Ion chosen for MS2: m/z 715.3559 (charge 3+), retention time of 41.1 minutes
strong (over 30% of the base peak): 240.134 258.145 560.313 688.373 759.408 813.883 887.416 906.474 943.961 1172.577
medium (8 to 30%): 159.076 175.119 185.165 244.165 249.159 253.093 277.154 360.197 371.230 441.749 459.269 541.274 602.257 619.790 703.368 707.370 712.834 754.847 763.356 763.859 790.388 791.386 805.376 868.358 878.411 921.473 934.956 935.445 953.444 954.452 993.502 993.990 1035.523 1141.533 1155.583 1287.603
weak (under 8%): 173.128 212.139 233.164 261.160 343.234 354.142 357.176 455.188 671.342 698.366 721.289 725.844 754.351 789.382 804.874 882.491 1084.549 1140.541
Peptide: GTVLFTTHDHEFAQTVANR
Certainty: 99%
Monoisotopic mass: 2143.0447 Da | Mass error: +0.6 ppm | Matched intensity: 75% | Backbone bonds with an ion: 16 of 18 | Neutral mass: 2143.046 Da
Ion assignments:
159.076  b2
175.119  y1
233.164  int. LF-28
240.134  b3-18
253.093  int. HD
258.145  b3
261.160  int. LF
343.234  a4
354.142  int. THD
360.197  y3
371.230  b4
455.188  int. TTHD
459.269  y4
560.313  y5
619.790  b11^2
671.342  y6-17
688.373  y6
712.834  y12^2
754.351  y13-18^2
754.847  y13-17^2
759.408  y7
763.356  y13^2
763.859  y13^2 isotope
804.874  y14-18^2
805.376  y14-17^2
813.883  y14^2
878.411  y15-18^2
887.416  y15^2
906.474  y8
934.956  y16-18^2
935.445  y16-17^2
943.961  y16^2
954.452  b9-18
993.502  y17^2
1035.523  y9
1172.577  y10
1287.603  y11

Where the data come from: Sampled organism(s): Maribacter sp. MAR_2009_72. Experimental condition: strain: MAR_2009_72 (DSM 29384); material: cells; medium: HaHa_100V with 0.3 g/L casamino acids; treatment: galactose; dose: 2 g/L; time: harvest at OD600 0.25. Enzyme used for proteolysis: trypsin. Note that the data were acquired on Q Exactive HF with HCD fragmentation.